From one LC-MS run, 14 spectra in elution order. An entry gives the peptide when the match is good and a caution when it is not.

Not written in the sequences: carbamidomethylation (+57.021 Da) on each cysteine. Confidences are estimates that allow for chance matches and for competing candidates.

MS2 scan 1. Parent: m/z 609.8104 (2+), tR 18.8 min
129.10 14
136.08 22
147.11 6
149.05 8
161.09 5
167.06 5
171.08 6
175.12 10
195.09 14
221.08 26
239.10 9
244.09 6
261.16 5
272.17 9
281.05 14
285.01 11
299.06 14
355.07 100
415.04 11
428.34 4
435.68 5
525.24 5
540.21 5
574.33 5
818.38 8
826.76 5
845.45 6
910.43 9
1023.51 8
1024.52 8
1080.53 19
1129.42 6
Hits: unidentified
Precursor neutral mass: 1217.606 Da

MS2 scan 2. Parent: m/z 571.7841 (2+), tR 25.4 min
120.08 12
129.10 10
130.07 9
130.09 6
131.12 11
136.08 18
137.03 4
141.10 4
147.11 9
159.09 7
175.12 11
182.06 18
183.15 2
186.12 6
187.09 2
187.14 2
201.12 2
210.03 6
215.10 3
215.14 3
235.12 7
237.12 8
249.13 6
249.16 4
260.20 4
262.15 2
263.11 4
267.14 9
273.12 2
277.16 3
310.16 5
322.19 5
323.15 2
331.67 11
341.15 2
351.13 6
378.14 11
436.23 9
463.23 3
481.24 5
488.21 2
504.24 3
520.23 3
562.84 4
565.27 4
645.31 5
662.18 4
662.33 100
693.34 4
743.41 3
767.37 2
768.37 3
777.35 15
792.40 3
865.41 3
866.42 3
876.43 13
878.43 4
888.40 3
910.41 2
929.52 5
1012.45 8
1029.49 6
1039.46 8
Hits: unassigned
Precursor neutral mass: 1141.554 Da

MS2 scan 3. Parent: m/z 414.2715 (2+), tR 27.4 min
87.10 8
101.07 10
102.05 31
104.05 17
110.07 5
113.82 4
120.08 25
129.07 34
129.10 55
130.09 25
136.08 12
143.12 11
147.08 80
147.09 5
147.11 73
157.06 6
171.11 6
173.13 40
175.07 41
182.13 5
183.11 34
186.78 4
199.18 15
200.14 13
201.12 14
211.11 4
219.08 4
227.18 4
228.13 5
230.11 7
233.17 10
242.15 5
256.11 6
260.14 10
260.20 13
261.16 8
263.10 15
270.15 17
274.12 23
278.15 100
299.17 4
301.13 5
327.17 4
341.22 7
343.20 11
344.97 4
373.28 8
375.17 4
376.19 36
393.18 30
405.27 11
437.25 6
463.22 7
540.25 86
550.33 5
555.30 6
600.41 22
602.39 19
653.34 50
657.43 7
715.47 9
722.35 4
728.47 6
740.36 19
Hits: unknown
Precursor neutral mass: 826.528 Da

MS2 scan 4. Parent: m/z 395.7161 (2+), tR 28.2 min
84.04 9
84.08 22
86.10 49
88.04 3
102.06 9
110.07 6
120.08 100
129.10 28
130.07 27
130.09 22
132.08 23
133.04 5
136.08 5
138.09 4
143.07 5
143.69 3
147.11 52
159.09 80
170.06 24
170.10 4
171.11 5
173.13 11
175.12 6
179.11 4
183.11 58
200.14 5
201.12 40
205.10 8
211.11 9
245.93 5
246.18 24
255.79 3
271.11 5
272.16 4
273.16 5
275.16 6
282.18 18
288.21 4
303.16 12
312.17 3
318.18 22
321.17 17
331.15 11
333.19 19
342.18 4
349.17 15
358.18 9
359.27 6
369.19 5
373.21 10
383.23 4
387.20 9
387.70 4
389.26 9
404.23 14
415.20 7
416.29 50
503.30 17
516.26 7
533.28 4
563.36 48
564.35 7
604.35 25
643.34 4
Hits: unknown
Precursor neutral mass: 789.418 Da

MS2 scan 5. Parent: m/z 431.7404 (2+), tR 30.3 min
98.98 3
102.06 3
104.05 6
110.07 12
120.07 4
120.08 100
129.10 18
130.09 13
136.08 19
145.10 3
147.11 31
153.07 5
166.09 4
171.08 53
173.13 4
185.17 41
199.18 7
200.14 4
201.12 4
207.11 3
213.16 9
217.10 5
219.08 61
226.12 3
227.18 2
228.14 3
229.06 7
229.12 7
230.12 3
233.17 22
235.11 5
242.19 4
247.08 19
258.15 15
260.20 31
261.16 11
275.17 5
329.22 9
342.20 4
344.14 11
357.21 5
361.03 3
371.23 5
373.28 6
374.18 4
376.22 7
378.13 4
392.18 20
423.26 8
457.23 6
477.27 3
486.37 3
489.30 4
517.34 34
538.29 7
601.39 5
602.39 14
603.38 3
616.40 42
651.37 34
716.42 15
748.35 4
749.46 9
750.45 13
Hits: {"DMVSGLLK": "moderate, 80%"}
Precursor neutral mass: 861.466 Da
Annotated peaks:
104.05  M immonium
129.10  y1-H2O
130.09  y1-NH3
147.11  y1
219.08  a2
229.06  b2-H2O
242.19  y2-H2O
247.08  b2
258.15  int(SGL)
260.20  y2
357.21  int(VSGL)
371.23  int(SGLL)
373.28  y3
517.34  y5
616.40  y6
Probable co-eluting peptide: FDDLLIK (2+, m/z 432.25): b3 378.13, y4 486.37, y5 601.39, y6 716.42

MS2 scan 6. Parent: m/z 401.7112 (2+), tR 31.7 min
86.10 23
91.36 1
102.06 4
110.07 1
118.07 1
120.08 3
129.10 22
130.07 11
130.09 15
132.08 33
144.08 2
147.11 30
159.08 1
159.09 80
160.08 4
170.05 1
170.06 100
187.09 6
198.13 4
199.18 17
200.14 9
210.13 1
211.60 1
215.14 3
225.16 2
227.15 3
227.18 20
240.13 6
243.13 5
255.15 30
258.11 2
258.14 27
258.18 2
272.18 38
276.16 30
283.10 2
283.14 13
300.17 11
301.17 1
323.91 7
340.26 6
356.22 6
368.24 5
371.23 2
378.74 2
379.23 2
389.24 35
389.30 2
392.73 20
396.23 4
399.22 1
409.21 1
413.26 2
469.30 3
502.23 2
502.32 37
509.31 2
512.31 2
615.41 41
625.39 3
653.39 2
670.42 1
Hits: unknown
Precursor neutral mass: 801.408 Da

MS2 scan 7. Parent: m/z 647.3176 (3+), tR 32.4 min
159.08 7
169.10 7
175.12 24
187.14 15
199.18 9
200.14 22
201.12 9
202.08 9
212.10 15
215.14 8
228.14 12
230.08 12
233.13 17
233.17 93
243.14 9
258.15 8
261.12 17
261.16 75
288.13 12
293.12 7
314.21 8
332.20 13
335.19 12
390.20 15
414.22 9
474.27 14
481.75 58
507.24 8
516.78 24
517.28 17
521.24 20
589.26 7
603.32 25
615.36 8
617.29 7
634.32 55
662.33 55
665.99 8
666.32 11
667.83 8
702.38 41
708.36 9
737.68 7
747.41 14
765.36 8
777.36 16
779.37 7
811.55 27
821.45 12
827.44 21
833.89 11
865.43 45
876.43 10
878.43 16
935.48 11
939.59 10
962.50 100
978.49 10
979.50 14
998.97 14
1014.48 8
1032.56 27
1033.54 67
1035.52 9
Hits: none found
Precursor neutral mass: 1938.931 Da

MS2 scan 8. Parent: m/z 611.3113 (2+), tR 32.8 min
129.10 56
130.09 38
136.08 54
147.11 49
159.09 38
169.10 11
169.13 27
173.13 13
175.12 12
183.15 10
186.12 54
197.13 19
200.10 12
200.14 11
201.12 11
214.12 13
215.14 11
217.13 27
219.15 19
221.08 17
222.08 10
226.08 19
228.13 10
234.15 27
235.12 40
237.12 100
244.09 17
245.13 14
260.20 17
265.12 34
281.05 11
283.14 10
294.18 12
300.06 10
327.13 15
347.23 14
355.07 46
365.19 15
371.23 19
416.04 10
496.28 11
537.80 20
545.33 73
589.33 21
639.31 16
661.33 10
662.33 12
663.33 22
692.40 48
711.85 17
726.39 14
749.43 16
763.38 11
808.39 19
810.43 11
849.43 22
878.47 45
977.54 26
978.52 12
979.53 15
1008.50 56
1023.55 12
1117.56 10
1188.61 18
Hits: {"NVSLFDIEER": "low, 60%"}
Precursor neutral mass: 1220.608 Da
Annotated peaks:
175.12  y1
186.12  a2
214.12  b2
283.14  b3-H2O
661.33  y5
808.39  y6
1008.50  y8

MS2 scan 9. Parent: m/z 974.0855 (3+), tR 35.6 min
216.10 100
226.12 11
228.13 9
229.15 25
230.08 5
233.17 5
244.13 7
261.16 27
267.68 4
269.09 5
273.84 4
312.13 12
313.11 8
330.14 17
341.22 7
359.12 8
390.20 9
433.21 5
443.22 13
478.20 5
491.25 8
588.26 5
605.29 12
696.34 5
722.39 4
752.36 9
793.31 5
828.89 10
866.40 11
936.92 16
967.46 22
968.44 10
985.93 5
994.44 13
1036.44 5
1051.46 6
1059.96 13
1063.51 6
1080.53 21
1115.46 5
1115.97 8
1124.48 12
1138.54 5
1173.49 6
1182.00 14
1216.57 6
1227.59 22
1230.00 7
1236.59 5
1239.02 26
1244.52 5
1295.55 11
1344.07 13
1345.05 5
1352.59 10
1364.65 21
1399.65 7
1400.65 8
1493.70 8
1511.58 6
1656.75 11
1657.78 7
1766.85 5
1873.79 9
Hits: unknown
Precursor neutral mass: 2919.235 Da

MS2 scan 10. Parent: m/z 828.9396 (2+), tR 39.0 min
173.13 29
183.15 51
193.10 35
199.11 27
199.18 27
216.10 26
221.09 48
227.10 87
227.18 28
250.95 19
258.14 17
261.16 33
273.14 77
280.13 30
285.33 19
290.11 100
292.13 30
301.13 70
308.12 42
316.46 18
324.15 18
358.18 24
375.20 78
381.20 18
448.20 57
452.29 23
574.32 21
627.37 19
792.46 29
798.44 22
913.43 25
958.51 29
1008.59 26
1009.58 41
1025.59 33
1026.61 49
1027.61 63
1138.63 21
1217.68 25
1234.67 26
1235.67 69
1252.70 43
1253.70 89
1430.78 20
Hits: unidentified
Precursor neutral mass: 1655.865 Da

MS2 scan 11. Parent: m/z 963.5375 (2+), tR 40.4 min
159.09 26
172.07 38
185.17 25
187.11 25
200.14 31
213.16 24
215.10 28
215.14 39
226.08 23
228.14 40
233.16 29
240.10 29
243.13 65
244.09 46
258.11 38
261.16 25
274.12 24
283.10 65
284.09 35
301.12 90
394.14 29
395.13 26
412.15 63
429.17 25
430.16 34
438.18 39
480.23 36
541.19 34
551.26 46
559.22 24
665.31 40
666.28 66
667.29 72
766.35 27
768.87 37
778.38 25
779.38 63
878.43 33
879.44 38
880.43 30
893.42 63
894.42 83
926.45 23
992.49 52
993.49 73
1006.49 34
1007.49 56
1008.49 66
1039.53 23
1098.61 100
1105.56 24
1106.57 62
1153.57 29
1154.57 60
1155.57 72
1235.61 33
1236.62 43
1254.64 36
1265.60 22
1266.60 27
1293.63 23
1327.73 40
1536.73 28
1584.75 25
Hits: unknown
Precursor neutral mass: 1925.060 Da

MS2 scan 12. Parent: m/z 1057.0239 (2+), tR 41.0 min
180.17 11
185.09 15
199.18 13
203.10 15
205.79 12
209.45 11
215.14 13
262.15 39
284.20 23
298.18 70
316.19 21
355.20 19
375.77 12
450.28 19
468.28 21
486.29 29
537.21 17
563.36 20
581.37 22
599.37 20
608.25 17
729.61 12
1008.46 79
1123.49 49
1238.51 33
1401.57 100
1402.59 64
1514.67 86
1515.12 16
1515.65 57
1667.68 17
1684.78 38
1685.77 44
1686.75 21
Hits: unassigned
Precursor neutral mass: 2112.033 Da

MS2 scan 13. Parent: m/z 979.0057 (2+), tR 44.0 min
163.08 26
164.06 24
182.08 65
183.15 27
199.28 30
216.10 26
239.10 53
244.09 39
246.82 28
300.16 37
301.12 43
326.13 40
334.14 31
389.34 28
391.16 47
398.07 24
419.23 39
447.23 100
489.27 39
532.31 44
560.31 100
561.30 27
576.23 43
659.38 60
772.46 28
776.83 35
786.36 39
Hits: none found
Precursor neutral mass: 1955.997 Da

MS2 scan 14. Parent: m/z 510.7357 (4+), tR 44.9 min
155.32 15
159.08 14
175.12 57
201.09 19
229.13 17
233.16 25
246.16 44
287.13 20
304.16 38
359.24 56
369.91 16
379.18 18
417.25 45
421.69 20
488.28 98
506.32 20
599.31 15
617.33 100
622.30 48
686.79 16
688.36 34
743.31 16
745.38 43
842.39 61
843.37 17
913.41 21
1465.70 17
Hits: no confident match
Precursor neutral mass: 2038.914 Da

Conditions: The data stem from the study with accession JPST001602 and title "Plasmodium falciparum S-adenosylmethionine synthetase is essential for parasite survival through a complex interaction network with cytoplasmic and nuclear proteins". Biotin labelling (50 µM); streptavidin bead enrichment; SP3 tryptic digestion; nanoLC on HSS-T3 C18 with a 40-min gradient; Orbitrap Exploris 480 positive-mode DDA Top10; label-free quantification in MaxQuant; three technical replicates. Experimental condition: organism: Plasmodium falciparum; strain: NF54; extract: streptavidin pull-down of biotinylated proteins; method: nanoLC-MS/MS Orbitrap Exploris 480 DDA positive mode. Cleavage enzyme: trypsin. The method of fragmentation was HCD.